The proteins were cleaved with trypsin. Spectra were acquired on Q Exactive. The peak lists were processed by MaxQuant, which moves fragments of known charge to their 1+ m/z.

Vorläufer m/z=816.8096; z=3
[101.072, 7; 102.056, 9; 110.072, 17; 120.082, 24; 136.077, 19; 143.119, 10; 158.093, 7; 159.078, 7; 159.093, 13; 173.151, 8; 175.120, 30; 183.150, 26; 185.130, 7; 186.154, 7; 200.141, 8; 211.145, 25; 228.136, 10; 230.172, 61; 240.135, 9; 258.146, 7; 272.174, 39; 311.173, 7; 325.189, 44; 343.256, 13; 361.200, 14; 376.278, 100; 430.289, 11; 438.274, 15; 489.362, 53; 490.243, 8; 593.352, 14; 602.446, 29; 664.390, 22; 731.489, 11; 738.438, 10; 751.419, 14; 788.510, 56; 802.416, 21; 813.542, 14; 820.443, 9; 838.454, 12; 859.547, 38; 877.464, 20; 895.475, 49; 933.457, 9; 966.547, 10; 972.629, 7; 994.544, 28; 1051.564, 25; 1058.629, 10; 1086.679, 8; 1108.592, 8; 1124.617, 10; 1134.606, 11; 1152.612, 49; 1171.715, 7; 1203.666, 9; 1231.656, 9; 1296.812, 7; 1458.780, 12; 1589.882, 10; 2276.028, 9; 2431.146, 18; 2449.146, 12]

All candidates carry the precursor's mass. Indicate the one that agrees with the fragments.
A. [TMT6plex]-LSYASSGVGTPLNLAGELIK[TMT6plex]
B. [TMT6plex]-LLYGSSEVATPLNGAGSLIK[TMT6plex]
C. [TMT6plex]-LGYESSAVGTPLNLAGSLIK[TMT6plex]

Best fit: A
A count of matched b and y ions gives 20 for A, 4 for B and 4 for C.

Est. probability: 99%
Labelled peaks:
* 102.056 = E immonium
* 136.077 = Y immonium
* 159.078 = int. AS
* 183.150 = int. PL-CO
* 185.130 = int. LA
* 200.141 = int. LN-CO
* 211.145 = int. PL
* 228.136 = int. LN
* 230.172 = intact tag
* 240.135 = int. VGT-H2O
* 258.146 = int. VGT
* 325.189 = int. PLN
* 343.256 = b1
* 376.278 = y1
* 430.289 = b2
* 438.274 = int. PLNL
* 489.362 = y2
* 593.352 = b3
* 602.446 = y3
* 664.390 = b4
* 731.489 = y4
* 751.419 = b5
* 788.510 = y5
* 820.443 = b6-H2O
* 838.454 = b6
* 859.547 = y6
* 877.464 = b7-H2O
* 895.475 = b7
* 966.547 = a8
* 972.629 = y7
* 994.544 = b8
* 1051.564 = b9
* 1086.679 = y8
* 1124.617 = a10
* 1134.606 = b10-H2O
* 1152.612 = b10
* 1231.656 = b11-H2O
* 1296.812 = y10
* 1458.780 = b13-H2O
* 1589.882 = b14